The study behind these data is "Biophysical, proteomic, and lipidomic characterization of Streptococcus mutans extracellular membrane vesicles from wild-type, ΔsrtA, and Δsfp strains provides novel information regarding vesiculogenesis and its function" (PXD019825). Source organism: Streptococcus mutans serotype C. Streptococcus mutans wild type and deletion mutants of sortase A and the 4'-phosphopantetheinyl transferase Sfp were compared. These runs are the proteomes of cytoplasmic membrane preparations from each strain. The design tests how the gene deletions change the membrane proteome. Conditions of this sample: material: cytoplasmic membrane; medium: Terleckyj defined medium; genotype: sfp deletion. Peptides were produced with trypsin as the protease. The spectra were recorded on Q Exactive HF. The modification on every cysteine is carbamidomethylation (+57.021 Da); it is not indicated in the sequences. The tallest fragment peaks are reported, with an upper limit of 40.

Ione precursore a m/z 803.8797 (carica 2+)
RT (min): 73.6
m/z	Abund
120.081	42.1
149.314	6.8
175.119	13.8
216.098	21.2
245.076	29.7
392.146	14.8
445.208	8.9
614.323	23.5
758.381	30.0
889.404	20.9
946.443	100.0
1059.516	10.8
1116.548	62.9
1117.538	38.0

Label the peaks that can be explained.
y1 +R at 175.119 | y6 at 614.323 | y8 +GS at 758.381 | y9^2 +M at 445.208 | y10 +G at 946.443 | y11 +I at 1059.516 | y12 +G at 1116.548 | b2 +ED at 245.076 | b3 +F at 392.146 | immonium F at 120.081

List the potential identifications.
EDFVGIGMGSPGAVDR (high, 99%)